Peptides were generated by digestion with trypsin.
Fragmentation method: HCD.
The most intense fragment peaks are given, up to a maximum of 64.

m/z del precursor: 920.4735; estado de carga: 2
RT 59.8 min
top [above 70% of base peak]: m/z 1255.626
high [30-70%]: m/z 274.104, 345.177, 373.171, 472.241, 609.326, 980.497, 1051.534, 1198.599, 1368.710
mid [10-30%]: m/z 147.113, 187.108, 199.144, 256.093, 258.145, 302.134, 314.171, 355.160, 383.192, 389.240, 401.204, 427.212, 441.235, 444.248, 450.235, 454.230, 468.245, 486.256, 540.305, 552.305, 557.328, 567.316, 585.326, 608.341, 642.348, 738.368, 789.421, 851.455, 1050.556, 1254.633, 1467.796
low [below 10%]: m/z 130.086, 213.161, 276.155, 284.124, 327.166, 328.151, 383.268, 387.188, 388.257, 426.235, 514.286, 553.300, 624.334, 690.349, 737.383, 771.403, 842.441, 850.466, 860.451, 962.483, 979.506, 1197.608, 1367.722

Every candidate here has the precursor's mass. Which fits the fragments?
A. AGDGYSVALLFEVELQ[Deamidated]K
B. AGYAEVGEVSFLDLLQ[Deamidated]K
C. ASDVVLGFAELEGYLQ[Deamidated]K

Answer: C

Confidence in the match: 99%
Fragment assignments: y1-NH3 = 130.086 | y1 = 147.113 | internal VV = 199.144 | internal VL = 213.161 | b3-H2O = 256.093 | y2-H2O = 258.145 | b3 = 274.104 | y2 = 276.155 | internal SDV-H2O = 284.124 | internal SDV = 302.134 | internal DVV = 314.171 | a4 = 345.177 | b4-H2O = 355.160 | b4 = 373.171 | y3 = 389.240 | internal SDVV = 401.204 | a5 = 444.248 | b5-H2O = 454.230 | b5 = 472.241 | y4 = 552.305 | a6 = 557.328 | b6-H2O = 567.316 | b6 = 585.326 | y5 = 609.326 | b7-H2O = 624.334 | b7 = 642.348 | y6 = 738.368 | b8-H2O = 771.403 | b8 = 789.421 | b9-H2O = 842.441 | y7 = 851.455 | b9 = 860.451 | y8-H2O = 962.483 | y8 = 980.497 | y9 = 1051.534 | y10 = 1198.599 | y11 = 1255.626 | y12 = 1368.710